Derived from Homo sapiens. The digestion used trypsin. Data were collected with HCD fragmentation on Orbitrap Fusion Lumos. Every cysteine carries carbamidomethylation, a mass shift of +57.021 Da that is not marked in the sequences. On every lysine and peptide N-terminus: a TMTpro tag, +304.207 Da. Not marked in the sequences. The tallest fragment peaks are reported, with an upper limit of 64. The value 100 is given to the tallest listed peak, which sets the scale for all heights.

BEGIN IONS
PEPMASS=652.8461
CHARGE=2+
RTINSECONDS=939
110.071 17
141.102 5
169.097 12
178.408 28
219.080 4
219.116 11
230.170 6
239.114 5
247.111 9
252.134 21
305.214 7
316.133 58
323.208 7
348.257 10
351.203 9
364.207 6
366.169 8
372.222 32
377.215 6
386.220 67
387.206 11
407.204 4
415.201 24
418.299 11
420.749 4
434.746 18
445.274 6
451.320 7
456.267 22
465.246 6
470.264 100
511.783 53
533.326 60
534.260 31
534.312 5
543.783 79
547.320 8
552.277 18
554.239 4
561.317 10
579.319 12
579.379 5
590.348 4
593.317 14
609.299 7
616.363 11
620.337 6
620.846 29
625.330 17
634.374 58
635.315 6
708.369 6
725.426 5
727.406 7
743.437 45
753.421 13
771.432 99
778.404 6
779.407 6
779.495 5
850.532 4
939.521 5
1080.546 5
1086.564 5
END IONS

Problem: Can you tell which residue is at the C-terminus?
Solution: Threonine [T].

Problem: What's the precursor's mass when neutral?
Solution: (m/z − 1.00728) × 2 = 1303.678 Da.

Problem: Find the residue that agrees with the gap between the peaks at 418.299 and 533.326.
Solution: Gap: 115.027 | Match: aspartate (D) | Residue mass: 115.027

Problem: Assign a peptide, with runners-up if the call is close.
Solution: LDTHPAM(ox)VT (almost certain)

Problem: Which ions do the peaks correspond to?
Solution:
110.07 immonium H
141.10 int PA-CO
169.10 int PA
219.08 int AM(ox)
219.12 int M(ox)V-CO
239.11 int TH
247.11 int M(ox)V
305.21 cleaved tag
316.13 int PAM(ox)
366.17 y3
377.22 b4-H2O^2+
386.22 b4^2+
407.20 int THPA
415.20 int PAM(ox)V
418.30 b1
434.75 b5^2+
470.26 b6^2+
533.33 b2
534.26 y5
543.78 b7^2+
593.32 b8^2+
616.36 b3-H2O
620.85 parent-CH4SO^2+
634.37 b3
708.37 y7-CH4SO
743.44 a4
753.42 b4-H2O
771.43 b4
939.52 b6
1086.56 b7

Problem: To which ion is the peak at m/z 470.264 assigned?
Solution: That peak, m/z 470.264, is b6^2+: the first 6 residues (LDTHPA), charge 2+.

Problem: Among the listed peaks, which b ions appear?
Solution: b1, b2, b3, b4, b5, b6, b7 and b8.

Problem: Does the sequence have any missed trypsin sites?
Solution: It has none.

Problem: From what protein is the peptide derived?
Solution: Heat shock protein 75 kDa, mitochondrial (TRAP1, Q12931), residues 603 to 611.